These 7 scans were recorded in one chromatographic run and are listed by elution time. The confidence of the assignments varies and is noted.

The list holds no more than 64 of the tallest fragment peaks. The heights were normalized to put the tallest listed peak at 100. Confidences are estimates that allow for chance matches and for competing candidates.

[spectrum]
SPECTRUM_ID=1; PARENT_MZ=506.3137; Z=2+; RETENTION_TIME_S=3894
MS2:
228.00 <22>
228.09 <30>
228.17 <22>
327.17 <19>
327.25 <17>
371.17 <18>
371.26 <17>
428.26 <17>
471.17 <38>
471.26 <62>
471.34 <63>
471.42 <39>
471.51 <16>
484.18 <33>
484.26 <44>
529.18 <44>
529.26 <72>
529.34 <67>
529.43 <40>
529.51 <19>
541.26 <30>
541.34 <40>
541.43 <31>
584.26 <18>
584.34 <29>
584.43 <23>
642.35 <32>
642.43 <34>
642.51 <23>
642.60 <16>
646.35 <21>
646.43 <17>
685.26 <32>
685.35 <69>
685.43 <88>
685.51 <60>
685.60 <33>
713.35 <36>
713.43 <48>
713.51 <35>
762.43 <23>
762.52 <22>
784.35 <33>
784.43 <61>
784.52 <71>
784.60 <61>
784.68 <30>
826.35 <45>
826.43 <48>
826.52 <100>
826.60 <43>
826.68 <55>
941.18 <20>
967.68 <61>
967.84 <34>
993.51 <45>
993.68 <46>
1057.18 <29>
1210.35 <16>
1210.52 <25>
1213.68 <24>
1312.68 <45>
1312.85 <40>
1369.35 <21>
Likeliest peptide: INVTIPLNK [70%]; else other [30%]
Peak annotations:
mz,ion
471.34,y4
584.34,y5
685.43,y6
784.52,y7
228.09,b2
327.17,b3
428.26,b4
541.34,b5

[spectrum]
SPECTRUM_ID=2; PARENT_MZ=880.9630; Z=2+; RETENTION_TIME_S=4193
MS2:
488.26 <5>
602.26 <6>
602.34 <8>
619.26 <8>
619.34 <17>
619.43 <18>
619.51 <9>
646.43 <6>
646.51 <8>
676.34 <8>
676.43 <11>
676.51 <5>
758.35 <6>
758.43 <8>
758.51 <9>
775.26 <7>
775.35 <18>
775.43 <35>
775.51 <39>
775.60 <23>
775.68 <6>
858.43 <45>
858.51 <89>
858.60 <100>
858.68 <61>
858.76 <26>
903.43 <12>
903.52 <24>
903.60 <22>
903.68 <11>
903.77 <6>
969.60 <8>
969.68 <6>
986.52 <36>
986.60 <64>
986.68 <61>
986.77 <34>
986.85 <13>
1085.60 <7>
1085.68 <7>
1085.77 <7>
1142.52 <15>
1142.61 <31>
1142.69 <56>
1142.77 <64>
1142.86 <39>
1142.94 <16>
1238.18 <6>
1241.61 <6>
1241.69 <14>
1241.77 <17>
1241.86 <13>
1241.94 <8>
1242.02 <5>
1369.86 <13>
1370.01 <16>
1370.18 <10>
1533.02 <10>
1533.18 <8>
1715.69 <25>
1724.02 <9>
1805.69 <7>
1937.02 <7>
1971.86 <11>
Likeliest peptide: DLYQVGVQPDGTVITR [99%]
PTMs: none | Molecular formula: C77H125N21O26 | Matched intensity: 31% | Specificity: one end was not made by the enzyme
Peak annotations:
mz,ion
488.26,y4
646.51,y6
858.60,y8
986.60,y9
1085.68,y10
1142.77,y11
1241.77,y12
1370.01,y13
1533.02,y14
619.43,b5
676.43,b6
775.51,b7
903.52,b8
969.60,y9-17
602.34,b5-17
758.51,b7-17

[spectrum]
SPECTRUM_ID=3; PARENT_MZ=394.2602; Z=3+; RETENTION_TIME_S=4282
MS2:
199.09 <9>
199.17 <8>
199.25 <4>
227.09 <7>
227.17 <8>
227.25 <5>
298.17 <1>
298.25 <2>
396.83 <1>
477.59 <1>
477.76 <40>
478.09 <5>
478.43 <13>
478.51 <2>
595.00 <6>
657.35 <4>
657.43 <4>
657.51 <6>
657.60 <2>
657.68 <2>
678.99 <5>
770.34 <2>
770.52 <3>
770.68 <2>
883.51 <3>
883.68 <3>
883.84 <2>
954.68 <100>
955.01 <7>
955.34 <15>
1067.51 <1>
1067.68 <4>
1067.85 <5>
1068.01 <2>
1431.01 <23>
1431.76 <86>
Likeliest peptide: LIAIIPGDLKK [99%]
PTMs: none | Molecular formula: C56H101N13O14 | Matched intensity: 45% | Specificity: one end was not made by the enzyme
Peak annotations:
mz,ion
657.51,y6
770.52,y7
883.68,y8
954.68,y9
477.76,y9(2+)
1067.85,y10
227.17,b2
298.25,b3
199.09,a2

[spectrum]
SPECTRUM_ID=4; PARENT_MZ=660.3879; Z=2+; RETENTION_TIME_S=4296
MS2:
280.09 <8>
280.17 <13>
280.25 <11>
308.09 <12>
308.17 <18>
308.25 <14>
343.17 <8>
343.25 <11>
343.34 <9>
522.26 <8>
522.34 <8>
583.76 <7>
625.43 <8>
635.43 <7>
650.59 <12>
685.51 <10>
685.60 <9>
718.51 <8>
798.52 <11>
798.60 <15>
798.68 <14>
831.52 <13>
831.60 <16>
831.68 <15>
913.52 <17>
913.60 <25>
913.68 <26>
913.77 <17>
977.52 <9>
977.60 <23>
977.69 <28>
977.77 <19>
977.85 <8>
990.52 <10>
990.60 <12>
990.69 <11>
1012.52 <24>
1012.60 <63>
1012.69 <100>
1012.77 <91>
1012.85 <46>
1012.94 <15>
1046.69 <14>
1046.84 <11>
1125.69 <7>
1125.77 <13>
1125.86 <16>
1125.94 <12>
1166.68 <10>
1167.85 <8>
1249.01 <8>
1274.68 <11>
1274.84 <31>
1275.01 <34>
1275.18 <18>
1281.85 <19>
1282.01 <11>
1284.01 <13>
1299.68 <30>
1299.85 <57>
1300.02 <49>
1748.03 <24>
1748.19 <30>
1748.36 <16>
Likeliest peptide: [+57.0215]-HLVDLTIQPVK [20%]; else H[+57.0215]LVDLTIQPVK [20%]; else other [60%]
Peak annotations, taking the likeliest candidate:
mz,ion
343.25,y3
685.51,y6
798.60,y7
913.68,y8
1012.69,y9
1125.86,y10
308.17,b2
522.34,b4
635.43,b5
977.69,b8
718.51,b6-18
831.60,b7-18
280.17,a2
1046.69,a9

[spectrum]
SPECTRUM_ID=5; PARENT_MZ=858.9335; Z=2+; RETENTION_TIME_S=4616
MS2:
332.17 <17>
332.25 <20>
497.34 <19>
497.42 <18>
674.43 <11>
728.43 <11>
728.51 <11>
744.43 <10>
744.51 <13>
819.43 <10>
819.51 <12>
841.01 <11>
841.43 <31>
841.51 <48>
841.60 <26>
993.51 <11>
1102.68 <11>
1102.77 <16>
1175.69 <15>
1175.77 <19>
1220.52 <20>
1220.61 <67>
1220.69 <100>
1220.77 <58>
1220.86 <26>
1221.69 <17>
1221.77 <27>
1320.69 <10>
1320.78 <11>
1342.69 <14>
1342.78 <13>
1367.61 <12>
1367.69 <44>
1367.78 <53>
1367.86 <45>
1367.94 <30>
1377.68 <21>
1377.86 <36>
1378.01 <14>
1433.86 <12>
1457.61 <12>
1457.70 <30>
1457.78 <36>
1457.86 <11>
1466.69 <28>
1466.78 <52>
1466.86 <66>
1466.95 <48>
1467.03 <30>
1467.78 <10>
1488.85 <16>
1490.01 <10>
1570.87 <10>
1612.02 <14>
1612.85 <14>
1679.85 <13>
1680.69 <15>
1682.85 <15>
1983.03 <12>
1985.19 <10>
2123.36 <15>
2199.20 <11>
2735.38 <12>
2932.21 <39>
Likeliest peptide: HIVFPNNDEYLDIK [90%]
PTMs: none | Molecular formula: C79H117N19O24 | Matched intensity: 21% | Specificity: one end was not made by the enzyme
Peak annotations:
mz,ion
1220.69,y10
1367.78,y11
1466.86,y12
497.34,b4
1342.69,b11
1457.78,b12
1570.87,b13
332.25,b3-18

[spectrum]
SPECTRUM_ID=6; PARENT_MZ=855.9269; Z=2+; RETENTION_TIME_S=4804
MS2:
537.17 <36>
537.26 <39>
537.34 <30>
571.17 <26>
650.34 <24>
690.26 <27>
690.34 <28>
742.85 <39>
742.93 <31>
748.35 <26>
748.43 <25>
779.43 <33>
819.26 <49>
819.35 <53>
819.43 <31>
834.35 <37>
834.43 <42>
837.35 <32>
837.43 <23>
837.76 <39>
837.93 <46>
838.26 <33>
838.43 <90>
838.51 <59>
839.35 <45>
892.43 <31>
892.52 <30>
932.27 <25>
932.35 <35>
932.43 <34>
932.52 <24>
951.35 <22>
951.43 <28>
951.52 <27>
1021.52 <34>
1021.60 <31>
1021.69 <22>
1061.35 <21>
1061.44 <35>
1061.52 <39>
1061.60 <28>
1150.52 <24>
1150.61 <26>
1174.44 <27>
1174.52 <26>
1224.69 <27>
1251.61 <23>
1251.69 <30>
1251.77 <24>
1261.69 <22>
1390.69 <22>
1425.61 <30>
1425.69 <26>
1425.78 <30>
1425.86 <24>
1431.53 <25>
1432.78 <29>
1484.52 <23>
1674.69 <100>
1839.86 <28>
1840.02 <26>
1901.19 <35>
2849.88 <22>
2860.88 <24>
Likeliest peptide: [+57.0215]-IDSSTEEIEISFVGK [70%]; else other [30%]
Peak annotations:
mz,ion
537.26,y5
650.34,y6
779.43,y7
892.43,y8
1021.52,y9
1150.61,y10
1251.69,y11
1425.78,y13
690.34,b6
819.35,b7
932.35,b8
1061.52,b9
1174.44,b10
1261.69,b11
1390.69,b12-18

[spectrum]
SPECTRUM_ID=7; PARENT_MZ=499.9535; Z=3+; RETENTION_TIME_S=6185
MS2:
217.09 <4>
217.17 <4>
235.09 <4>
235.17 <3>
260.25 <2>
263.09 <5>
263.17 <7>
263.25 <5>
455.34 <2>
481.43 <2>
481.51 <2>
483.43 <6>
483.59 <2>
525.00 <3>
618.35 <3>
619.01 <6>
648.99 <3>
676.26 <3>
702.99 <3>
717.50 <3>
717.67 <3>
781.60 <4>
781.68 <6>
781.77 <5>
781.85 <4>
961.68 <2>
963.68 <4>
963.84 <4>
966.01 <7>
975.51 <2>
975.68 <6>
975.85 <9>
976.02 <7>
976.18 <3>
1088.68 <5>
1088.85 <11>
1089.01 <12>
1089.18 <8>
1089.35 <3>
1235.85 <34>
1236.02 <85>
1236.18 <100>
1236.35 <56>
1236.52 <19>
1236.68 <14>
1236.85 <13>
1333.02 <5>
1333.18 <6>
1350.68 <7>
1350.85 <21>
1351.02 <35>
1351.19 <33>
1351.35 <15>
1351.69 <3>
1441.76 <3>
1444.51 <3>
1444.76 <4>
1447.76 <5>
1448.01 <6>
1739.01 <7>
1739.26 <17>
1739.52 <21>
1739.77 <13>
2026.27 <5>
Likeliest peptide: FDFLH[+57.0215]PPITLLK [40%]; else other [60%]
Peak annotations:
mz,ion
260.25,y2
781.68,y7
975.85,y8
1089.01,y9
1236.18,y10
1351.02,y11
676.26,y11(2+)
263.17,b2
717.50,b5
1333.02,y11-18

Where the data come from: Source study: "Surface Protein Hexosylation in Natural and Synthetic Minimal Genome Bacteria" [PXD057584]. The study's record names Mycoplasmoides genitalium G37 and Mycoplasma mycoides subsp. capri str. GM12. Sample details: strain: JCVI-Syn3A; material: membrane-enriched cell fraction; genotype: synthetic minimal genome; medium: SP4 medium with 3 mg/mL maltose; time: stationary phase; extract: trypsin/Lys-C digest, C18 cleanup. Digest: trypsin. Analysis was carried out on LTQ Orbitrap Velos Pro. Low-resolution MS/MS; allow 0.5 m/z on fragment masses.